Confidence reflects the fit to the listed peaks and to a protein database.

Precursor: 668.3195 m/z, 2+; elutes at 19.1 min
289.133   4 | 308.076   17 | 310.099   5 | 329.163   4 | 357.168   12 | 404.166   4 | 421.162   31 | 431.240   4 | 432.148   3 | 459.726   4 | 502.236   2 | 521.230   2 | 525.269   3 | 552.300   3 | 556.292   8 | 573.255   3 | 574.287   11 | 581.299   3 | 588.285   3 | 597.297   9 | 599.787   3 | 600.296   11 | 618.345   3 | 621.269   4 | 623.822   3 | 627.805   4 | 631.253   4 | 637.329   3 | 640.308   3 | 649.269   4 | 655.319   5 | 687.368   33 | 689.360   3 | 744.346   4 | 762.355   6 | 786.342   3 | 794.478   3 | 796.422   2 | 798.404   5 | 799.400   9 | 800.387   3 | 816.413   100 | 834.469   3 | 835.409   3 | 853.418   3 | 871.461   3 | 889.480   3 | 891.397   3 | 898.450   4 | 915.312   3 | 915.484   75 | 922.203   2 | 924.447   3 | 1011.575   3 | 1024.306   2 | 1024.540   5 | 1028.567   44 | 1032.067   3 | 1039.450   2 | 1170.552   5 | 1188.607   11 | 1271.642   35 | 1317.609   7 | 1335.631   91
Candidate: M[Oxidation]C[Carbamidomethyl]LVEIENSPK [99%]
Modified residues: oxidation on M1 and carbamidomethylation on C2 | Calculated mass: 1334.6210 Da | Precursor error: +2.6 ppm | Bonds covered: 7 of 10 | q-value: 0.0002 | Protein's organism: Phytophthora nicotianae | Order taken from the database: N8-K11
Peak identities:
289.133   4 (?) | 308.076   17 (b2) | 310.099   5 (?) | 329.163   4 (?) | 357.168   12 (?) | 404.166   4 (?) | 421.162   31 (b3) | 431.240   4 (?) | 432.148   3 (?) | 459.726   4 (?) | 502.236   2 (int. C[Carbamidomethyl]LVE) | 521.230   2 (?) | 525.269   3 (?) | 552.300   3 (?) | 556.292   8 (?) | 573.255   3 (?) | 574.287   11 (y5) | 581.299   3 (?) | 588.285   3 (?) | 597.297   9 (?) | 599.787   3 (?) | 600.296   11 (?) | 618.345   3 (?) | 621.269   4 (?) | 623.822   3 (?) | 627.805   4 (?) | 631.253   4 (b5-18) | 637.329   3 (?) | 640.308   3 (?) | 649.269   4 (b5) | 655.319   5 (?) | 687.368   33 (y6) | 689.360   3 (?) | 744.346   4 (b6-18) | 762.355   6 (b6) | 786.342   3 (?) | 794.478   3 (?) | 796.422   2 (?) | 798.404   5 (y7-18) | 799.400   9 (?) | 800.387   3 (?) | 816.413   100 (y7) | 834.469   3 (?) | 835.409   3 (?) | 853.418   3 (?) | 871.461   3 (?) | 889.480   3 (?) | 891.397   3 (b7) | 898.450   4 (y8-17) | 915.312   3 (?) | 915.484   75 (y8) | 922.203   2 (?) | 924.447   3 (?) | 1011.575   3 (?) | 1024.306   2 (?) | 1024.540   5 (?) | 1028.567   44 (y9) | 1032.067   3 (?) | 1039.450   2 (?) | 1170.552   5 (?) | 1188.607   11 (y10) | 1271.642   35 (?) | 1317.609   7 (?) | 1335.631   91 (precursor)

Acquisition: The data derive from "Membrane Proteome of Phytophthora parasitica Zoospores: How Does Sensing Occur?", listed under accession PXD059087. Taxonomy: Phytophthora nicotianae. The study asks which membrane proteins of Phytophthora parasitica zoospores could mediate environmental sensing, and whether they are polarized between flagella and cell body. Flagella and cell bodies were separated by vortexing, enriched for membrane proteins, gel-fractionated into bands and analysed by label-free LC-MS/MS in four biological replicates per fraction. Sample details: material: zoospore flagella membrane fraction; time: zoospore stage; medium: V8 liquid medium, then 2% water agar for 7 days, zoospores released in water; extract: membrane-enriched (Mem-PER), SDS-PAGE gel band in-gel tryptic digest. Proteins were cut into peptides with trypsin. What were the spectra measured on? timsTOF Pro.